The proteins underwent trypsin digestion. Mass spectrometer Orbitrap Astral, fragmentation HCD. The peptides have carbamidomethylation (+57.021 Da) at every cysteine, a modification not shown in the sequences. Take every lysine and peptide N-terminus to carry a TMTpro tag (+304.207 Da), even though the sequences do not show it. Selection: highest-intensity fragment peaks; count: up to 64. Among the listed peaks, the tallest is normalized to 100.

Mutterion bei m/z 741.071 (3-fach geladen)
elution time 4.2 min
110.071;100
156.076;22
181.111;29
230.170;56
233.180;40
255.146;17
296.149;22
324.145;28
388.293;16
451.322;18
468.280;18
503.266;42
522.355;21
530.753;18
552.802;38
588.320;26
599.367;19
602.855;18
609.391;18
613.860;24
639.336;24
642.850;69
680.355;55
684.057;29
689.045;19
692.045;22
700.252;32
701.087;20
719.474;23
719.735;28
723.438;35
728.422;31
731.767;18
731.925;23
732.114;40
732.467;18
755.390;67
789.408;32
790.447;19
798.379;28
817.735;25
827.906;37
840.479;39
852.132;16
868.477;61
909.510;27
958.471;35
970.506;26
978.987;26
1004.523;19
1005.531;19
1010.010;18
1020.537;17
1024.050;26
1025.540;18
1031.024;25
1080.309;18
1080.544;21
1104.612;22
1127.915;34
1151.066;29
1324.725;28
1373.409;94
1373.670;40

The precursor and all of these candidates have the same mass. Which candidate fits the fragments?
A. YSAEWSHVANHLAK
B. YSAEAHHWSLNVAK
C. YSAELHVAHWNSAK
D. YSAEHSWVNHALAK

Chosen: C (YSAELHVAHWNSAK).

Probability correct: 0.99
What each peak is:
451.322 → y1
522.355 → y2
609.391 → y3
723.438 → y4
909.510 → y5
468.280 → b1
755.390 → b4
868.477 → b5
1005.531 → b6
503.266 → b6(2+)
1104.612 → b7
552.802 → b7(2+)
588.320 → b8(2+)
840.479 → a5
110.071 → imm(H)